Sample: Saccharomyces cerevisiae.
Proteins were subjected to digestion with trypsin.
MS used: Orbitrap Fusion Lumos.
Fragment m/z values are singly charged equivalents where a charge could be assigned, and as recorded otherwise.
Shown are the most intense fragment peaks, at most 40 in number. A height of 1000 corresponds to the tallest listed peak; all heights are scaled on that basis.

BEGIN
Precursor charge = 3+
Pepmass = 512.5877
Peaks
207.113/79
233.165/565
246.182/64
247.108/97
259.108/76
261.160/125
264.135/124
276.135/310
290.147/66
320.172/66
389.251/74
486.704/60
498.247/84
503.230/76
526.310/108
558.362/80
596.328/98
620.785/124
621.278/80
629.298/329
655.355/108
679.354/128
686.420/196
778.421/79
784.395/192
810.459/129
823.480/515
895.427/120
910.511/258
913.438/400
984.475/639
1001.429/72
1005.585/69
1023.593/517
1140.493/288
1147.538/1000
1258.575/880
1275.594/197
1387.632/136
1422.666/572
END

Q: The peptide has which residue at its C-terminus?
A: The residue is lysine (K).

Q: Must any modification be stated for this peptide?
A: No, nothing to report.

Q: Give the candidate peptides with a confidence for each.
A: IFQYAEEEHNKK, very strong

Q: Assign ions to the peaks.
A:
- a2, 233.165
- b2, 261.160
- internal FQ, 276.135
- y3, 389.251
- y4, 526.310
- y10-18^2, 629.298
- y5, 655.355
- y6, 784.395
- y7-18, 895.427
- y7, 913.438
- y8, 984.475
- y9, 1147.538
- y10-17, 1258.575
- y10, 1275.594
- y11, 1422.666